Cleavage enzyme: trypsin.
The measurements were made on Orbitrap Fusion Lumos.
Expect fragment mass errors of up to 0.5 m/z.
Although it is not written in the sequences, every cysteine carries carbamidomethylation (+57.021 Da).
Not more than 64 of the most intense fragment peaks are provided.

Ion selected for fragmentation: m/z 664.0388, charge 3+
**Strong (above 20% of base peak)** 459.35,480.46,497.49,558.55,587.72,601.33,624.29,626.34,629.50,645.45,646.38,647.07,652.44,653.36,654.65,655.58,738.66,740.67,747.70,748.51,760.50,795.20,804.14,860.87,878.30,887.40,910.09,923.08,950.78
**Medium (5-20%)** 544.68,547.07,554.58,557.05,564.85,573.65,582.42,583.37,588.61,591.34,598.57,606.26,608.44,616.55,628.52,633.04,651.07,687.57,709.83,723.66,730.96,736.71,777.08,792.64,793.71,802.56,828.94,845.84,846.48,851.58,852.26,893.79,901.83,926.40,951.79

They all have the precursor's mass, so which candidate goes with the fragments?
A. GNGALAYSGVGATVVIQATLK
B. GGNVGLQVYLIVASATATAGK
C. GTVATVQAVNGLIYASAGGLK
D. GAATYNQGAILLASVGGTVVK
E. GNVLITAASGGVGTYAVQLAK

E.

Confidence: 99%
Interpreted peaks:
747.70,y16 2+
860.87,y18 2+
804.14,y17 2+
910.09,y19 2+
626.34,y13 2+
497.49,b5
740.67,b8
558.55,y5
887.40,b19 2+
950.78,y9
459.35,y4
629.50,y6
598.57,b6
792.64,y7
893.79,y8